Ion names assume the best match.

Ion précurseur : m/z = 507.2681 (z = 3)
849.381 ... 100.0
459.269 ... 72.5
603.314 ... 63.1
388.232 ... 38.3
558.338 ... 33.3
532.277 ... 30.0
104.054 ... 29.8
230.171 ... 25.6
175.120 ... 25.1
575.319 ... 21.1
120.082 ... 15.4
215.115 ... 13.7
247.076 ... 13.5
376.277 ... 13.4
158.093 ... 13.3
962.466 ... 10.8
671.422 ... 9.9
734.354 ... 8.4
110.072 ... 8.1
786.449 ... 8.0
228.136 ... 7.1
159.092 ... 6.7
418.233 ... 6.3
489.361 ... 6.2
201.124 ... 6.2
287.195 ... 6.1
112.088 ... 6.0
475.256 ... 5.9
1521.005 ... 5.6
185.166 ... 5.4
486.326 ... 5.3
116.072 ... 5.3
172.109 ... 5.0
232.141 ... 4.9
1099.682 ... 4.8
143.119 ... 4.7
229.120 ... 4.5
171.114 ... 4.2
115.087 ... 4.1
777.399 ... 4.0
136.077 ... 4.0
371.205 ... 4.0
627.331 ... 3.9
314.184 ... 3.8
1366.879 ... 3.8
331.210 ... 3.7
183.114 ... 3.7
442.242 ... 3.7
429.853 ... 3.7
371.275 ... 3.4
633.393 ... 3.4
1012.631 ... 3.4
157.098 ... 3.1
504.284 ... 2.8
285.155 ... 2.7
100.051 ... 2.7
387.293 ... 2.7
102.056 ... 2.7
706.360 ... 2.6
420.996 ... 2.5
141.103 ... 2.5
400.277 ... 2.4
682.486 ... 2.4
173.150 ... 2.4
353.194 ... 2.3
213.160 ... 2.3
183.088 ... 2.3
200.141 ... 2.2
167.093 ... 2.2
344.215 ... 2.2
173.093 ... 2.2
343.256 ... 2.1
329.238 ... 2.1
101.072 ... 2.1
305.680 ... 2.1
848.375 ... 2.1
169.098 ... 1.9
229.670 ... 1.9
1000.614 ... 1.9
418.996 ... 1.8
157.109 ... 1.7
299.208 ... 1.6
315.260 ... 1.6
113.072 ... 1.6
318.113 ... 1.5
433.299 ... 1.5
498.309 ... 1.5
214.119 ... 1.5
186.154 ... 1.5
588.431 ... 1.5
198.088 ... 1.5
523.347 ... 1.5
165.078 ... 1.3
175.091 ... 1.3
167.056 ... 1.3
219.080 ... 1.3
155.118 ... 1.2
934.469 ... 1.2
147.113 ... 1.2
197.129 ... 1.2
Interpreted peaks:
m/z 175.120: y1
m/z 232.141: y2
m/z 331.210: y3
m/z 388.232: y4
m/z 459.269: y5
m/z 558.338: y6
m/z 671.422: y7
m/z 786.449: y8
m/z 287.195: b1
m/z 418.233: b2
m/z 475.256: b3
m/z 532.277: b4
m/z 603.314: b5
m/z 734.354: b6
m/z 849.381: b7
m/z 962.466: b8
m/z 157.109: y1-H2O
m/z 158.093: y1-NH3
m/z 215.115: y2-NH3
m/z 314.184: y3-NH3
m/z 371.205: y4-NH3
m/z 442.242: y5-NH3
m/z 504.284: a4
m/z 575.319: a5
m/z 706.360: a6
m/z 934.469: a8
m/z 143.119: int(VA-CO)
m/z 157.098: int(GV)
m/z 171.114: int(VA)
m/z 185.166: int(LV-CO)
m/z 201.124: int(DL-CO)
m/z 213.160: int(LV)
m/z 214.119: int(GVG)
m/z 219.080: int(MD-CO)
m/z 228.136: int(VAG)
m/z 229.120: int(DL)
m/z 247.076: int(MD)
m/z 285.155: int(AGVG)
m/z 318.113: int(AMD)
m/z 104.054: Imm-M
m/z 112.088: Imm-R-NH3
m/z 230.171: tag ion
Proposed peptide: [+229.1629]-GMGGAMDLVAGVGR
Match confidence: 0.99
Modifications: a TMT 6/10/11-plex tag on the N-terminus; Molecular formula: C60[13C]4H111N18[15N]O19S2; Intensity explained: 77%; Bond coverage: 13 of 13; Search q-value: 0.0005; From protein: CoA transferase subunit B (H16_A1332, Q0KBZ9); Position in protein: 125-138; Measured neutral mass: 1518.782 Da

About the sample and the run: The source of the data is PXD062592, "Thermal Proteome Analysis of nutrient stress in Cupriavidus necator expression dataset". The sample was obtained from Cupriavidus necator H16. The sample: strain: H16; material: cells. The protein sample was treated with trypsin for digestion. Spectra from Q Exactive. Fragment m/z values are singly charged equivalents where a charge could be assigned, and as recorded otherwise.